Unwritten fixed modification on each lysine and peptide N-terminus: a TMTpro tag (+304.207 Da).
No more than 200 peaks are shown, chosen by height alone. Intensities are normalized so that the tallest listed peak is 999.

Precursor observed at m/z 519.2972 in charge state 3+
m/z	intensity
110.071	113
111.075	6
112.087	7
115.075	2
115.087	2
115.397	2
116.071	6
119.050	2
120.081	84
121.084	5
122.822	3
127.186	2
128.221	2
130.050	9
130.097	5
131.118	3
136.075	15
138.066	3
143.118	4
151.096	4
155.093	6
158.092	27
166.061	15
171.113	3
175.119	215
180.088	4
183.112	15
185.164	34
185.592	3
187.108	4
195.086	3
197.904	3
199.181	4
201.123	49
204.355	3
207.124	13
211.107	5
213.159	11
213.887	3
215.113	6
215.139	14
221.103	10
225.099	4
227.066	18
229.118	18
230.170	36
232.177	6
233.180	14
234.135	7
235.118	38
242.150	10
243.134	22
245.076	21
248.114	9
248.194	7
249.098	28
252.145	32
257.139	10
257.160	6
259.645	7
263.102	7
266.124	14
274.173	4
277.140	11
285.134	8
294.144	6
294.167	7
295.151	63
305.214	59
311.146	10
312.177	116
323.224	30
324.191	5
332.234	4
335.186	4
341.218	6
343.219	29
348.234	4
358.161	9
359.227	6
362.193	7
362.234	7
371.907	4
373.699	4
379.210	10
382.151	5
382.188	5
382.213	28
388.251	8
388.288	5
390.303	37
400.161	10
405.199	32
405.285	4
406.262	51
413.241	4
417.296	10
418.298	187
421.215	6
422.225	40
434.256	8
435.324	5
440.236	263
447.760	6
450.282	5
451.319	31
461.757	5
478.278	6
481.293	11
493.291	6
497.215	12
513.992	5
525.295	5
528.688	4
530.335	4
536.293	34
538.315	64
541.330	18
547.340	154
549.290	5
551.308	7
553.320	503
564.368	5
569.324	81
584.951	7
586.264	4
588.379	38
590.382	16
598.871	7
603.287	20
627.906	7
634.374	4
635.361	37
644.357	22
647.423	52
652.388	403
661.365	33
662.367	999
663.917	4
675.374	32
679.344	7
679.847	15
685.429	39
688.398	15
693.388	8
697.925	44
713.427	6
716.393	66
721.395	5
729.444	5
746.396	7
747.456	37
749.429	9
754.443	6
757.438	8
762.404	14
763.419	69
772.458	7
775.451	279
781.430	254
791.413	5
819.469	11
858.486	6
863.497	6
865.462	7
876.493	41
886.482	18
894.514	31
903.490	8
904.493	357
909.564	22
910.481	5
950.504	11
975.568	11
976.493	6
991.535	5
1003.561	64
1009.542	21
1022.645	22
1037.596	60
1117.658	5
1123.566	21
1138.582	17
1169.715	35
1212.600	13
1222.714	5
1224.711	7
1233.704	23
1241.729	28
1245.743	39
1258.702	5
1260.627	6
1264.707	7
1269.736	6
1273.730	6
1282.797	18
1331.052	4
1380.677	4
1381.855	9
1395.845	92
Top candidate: LEDLEVIQHR 99%
Modifications: only the fixed ones | Elemental formula: C62[13C]7H115N17[15N]2O21 | Theoretical neutral mass: 1554.8690 Da | Matched intensity: 71% | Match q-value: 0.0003 | Residues whose order the peaks leave open: none
Fragment annotation: 175.119 y1, 312.177 y2, 440.236 y3, 553.320 y4, 652.388 y5, 781.430 y6, 894.514 y7, 447.760 y7++, 1009.542 y8, 1138.582 y9, 418.298 b1, 547.340 b2, 662.367 b3, 775.451 b4, 904.493 b5, 1003.561 b6, 158.092 y1-NH3, 294.167 y2-H2O, 295.151 y2-NH3, 422.225 y3-H2O, 536.293 y4-NH3, 635.361 y5-NH3, 763.419 y6-H2O, 382.213 y6-H2O++, 991.535 y8-H2O, 644.357 b3-H2O, 757.438 b4-H2O, 886.482 b5-H2O, 390.303 a1, 634.374 a3, 747.456 a4, 876.493 a5, 975.568 a6, 185.164 internal VI-CO, 201.123 internal DL-CO, 213.159 internal VI, 215.139 internal LE-CO, 227.066 internal ED-H2O, 229.118 internal DL, 242.150 internal IQ, 243.134 internal LE, 245.076 internal ED, 266.124 internal QH, 341.218 internal VIQ, 358.161 internal EDL, 379.210 internal IQH, 478.278 internal VIQH, 110.071 imm(H), 112.087 imm(R-NH3), 305.214 cleaved tag, 111.075 imm(H) isotope

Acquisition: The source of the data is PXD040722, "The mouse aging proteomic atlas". The biological material was derived from Mus musculus. Conditions of this sample: strain: C57BL/6J; genotype: wild type; mixed in run: ages 6, 15, 24 and 30 months. Digestion was done with trypsin. The experiment used Orbitrap Fusion Lumos as its mass spectrometer.